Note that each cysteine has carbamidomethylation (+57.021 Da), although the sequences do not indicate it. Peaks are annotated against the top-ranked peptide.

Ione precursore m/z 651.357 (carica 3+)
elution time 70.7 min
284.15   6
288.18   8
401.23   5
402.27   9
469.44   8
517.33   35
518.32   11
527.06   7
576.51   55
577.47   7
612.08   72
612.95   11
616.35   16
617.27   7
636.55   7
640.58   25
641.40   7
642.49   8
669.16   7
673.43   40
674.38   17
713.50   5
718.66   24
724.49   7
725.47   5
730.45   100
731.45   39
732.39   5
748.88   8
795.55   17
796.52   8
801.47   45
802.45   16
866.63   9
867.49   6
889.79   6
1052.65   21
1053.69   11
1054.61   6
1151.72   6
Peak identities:
  288.18 y2 +IR
  402.27 y3 +N
  517.33 y4 +N(+0.98)
  616.35 y5 +V
  673.43 y6 +G
  730.45 y7 +G
  801.47 y8 +A
  401.23 y8^2
  724.49 b8
  795.55 b9 +A
  866.63 b10 +A
  1052.65 b12 +AD
  527.06 b12^2
  1151.72 b13 +V
  576.51 b13^2
  612.08 b14^2 +A
  640.58 b15^2 +G
  669.16 b16^2 +G
  718.66 b17^2 +V
  889.79 b20^2 +N(+0.98)NI
  713.50 y7-17
  518.32 y4 iso1
  617.27 y5 iso1
  674.38 y6 iso1
  731.45 y7 iso1
  796.52 b9 iso1
  802.45 y8 iso1
  867.49 b10 iso1
  1053.69 b12 iso1
Putative peptide: VAALNALAAAADVAGGVN(+0.98)NIR, probability 0.75; alternatively VAALNALAAAADVAGGVNN(+0.98)IR, probability 0.20
Localization is not certain.
Protein's organism: Cutibacterium granulosum; Neutral mass: 1951.049 Da

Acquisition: The sample comes from Cutibacterium granulosum DSM 20700. Enzyme used for proteolysis: trypsin. How were the spectra acquired? On Orbitrap Fusion Lumos, using CID. Fragment tolerance: 0.5 m/z.